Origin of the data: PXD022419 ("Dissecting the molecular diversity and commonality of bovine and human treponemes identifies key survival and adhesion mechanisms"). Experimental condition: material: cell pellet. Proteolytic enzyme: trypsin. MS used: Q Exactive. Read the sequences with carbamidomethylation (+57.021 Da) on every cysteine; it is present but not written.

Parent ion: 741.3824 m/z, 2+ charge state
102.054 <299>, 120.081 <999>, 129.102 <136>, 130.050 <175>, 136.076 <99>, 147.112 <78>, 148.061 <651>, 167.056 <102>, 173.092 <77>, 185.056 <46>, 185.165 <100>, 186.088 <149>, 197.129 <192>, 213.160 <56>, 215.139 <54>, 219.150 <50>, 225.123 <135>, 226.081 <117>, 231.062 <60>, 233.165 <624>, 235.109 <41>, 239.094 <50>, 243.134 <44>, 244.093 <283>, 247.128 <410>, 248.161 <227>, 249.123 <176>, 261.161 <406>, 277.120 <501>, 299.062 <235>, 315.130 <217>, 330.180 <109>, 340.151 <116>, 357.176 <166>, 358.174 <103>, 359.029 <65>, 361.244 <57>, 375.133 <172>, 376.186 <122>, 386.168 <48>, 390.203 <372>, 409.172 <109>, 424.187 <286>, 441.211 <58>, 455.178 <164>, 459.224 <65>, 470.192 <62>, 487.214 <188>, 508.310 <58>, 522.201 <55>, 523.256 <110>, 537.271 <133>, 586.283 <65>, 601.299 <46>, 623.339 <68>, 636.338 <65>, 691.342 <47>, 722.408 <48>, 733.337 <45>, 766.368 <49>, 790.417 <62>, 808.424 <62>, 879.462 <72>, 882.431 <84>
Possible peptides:
- IFEFVTAANELVE - 99%
Modified residues: none
Elemental formula: C69H104N14O22
Theoretical neutral mass: 1480.7450 Da
Protein: ABC transporter, substrate-binding protein, family 3 (FUT82_03680, A0A0B7GX12)
Location: 262-274
Observed mass: 1480.750 Da
Residues whose order the peaks leave open: I1-F2, T6-A7, N9-L11
Fragment annotation:
102.054 <299> "imm E", 120.081 <999> "imm F", 129.102 <136> "unassigned", 130.050 <175> "y1-H2O", 136.076 <99> "unassigned", 147.112 <78> "unassigned", 148.061 <651> "y1", 167.056 <102> "unassigned", 173.092 <77> "int. TA", 185.056 <46> "unassigned", 185.165 <100> "int. LV-CO", 186.088 <149> "int. AN", 197.129 <192> "unassigned", 213.160 <56> "int. LV", 215.139 <54> "int. EL-CO", 219.150 <50> "unassigned", 225.123 <135> "int. EL-H2O", 226.081 <117> "int. NE-H2O", 231.062 <60> "unassigned", 233.165 <624> "a2", 235.109 <41> "unassigned", 239.094 <50> "unassigned", 243.134 <44> "int. EL", 244.093 <283> "int. NE", 247.128 <410> "y2", 248.161 <227> "unassigned", 249.123 <176> "int. FE-CO", 261.161 <406> "b2", 277.120 <501> "int. FE", 299.062 <235> "unassigned", 315.130 <217> "int. ANE", 330.180 <109> "unassigned", 340.151 <116> "unassigned", 357.176 <166> "int. NEL", 358.174 <103> "int. TAAN", 359.029 <65> "unassigned", 361.244 <57> "unassigned", 375.133 <172> "unassigned", 376.186 <122> "int. EFV", 386.168 <48> "int. AANE", 390.203 <372> "b3", 409.172 <109> "unassigned", 424.187 <286> "int. FEF", 441.211 <58> "unassigned", 455.178 <164> "unassigned", 459.224 <65> "unassigned", 470.192 <62> "unassigned", 487.214 <188> "unassigned", 508.310 <58> "unassigned", 522.201 <55> "unassigned", 523.256 <110> "int. FEFV", 537.271 <133> "b4", 586.283 <65> "unassigned", 601.299 <46> "unassigned", 623.339 <68> "unassigned", 636.338 <65> "b5", 691.342 <47> "unassigned", 722.408 <48> "unassigned", 733.337 <45> "unassigned", 766.368 <49> "unassigned", 790.417 <62> "b7-H2O", 808.424 <62> "b7", 879.462 <72> "b8", 882.431 <84> "unassigned"